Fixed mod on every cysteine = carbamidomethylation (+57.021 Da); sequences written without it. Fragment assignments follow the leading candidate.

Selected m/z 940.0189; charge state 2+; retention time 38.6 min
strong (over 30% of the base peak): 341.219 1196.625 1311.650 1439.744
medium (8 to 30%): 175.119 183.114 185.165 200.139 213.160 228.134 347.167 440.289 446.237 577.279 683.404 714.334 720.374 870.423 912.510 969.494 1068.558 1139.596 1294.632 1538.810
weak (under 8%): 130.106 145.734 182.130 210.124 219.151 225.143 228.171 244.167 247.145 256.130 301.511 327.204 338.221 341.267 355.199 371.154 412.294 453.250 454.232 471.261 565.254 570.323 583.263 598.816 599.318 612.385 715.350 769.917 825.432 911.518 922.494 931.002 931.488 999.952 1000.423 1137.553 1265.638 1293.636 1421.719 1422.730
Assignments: 175.119 (y1), 185.165 (a2), 200.139 (internal VQ-CO), 213.160 (b2), 228.134 (internal VQ), 228.171 (internal VK), 327.204 (internal VQV), 341.219 (b3), 347.167 (y3), 412.294 (a4), 440.289 (b4), 446.237 (y4), 577.279 (y5), 598.816 (y12²⁺), 599.318 (y12²⁺ M+1), 683.404 (b6), 714.334 (y6), 720.374 (y14²⁺), 769.917 (y15²⁺), 825.432 (y16-NH3²⁺), 870.423 (y8), 931.002 (parent-H2O²⁺), 931.488 (parent-NH3²⁺), 969.494 (y9), 1068.558 (y10), 1139.596 (y11), 1196.625 (y12), 1293.636 (y13-H2O), 1294.632 (y13-NH3), 1311.650 (y13), 1421.719 (y14-H2O), 1422.730 (y14-NH3), 1439.744 (y14), 1538.810 (y15)
Proposed peptide: LVQVKDGAVVGVHMVGDR (confidence 0.99)
Calculated monoisotopic mass: 1878.0146 Da; Matched intensity: 81%; Source protein: Dihydrolipoyl dehydrogenase (lpdA, A0ABY6I409); Protein's organism: Streptomyces peucetius; Precursor neutral mass: 1878.023 Da; Residues the ladder does not order: L1-V2, G11-V12, G16-D17

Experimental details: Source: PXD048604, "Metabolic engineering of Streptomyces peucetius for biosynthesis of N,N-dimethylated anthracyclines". Source organism: Streptomyces peucetius subsp. caesius. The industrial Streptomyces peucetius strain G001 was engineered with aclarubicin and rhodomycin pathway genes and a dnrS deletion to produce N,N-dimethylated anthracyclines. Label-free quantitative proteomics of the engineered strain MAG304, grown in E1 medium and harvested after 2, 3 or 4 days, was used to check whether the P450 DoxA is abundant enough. The proteins were cleaved with trypsin. Fragmentation was carried out by HCD, with Q Exactive HF as the instrument.